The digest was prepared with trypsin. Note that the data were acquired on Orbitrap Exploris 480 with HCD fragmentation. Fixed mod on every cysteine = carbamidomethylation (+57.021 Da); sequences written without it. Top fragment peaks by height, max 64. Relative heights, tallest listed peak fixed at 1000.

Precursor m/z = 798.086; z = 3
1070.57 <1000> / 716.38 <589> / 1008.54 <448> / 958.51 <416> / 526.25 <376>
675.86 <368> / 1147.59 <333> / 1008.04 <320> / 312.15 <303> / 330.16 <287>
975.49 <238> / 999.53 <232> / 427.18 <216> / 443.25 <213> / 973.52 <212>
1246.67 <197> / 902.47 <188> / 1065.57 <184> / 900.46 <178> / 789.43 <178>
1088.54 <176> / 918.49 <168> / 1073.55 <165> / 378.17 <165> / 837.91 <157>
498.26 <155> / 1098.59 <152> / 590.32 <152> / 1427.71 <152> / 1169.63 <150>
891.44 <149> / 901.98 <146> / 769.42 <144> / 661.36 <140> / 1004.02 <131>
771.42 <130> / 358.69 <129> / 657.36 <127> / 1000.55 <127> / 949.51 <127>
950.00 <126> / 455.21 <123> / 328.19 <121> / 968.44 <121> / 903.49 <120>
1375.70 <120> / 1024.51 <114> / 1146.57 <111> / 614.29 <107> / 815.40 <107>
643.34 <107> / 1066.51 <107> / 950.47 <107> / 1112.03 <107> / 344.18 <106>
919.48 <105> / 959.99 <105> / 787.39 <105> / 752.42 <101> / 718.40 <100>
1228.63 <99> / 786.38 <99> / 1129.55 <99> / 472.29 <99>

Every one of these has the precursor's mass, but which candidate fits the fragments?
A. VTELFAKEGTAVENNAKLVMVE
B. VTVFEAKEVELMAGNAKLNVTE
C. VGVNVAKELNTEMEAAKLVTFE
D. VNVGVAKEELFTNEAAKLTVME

A: VTELFAKEGTAVENNAKLVMVE. Totals of matched b and y ions: 18 for A, 2 for B, 1 for C and 2 for D.

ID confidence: very high, 99%
Labelled peaks:
| m/z | ion |
|---|---|
| 378.17 | y3 |
| 718.40 | y6 |
| 903.49 | y8 |
| 1146.57 | y10 |
| 975.49 | y18++ |
| 330.16 | b3 |
| 443.25 | b4 |
| 590.32 | b5 |
| 661.36 | b6 |
| 918.49 | b8 |
| 1147.59 | b11 |
| 1246.67 | b12 |
| 1375.70 | b13 |
| 837.91 | b16++ |
| 901.98 | b17++ |
| 958.51 | b18++ |
| 1008.04 | b19++ |
| 1073.55 | b20++ |
| 999.53 | y9-H2O |
| 1129.55 | y10-NH3 |
| 312.15 | b3-H2O |
| 643.34 | b6-H2O |
| 1228.63 | b12-H2O |
| 949.51 | b18-H2O++ |
| 950.00 | b18-NH3++ |
| 344.18 | internal TEL |
| 472.29 | internal KLVM |
| 902.47 | b17++ M+1 |
| 1008.54 | b19++ M+1 |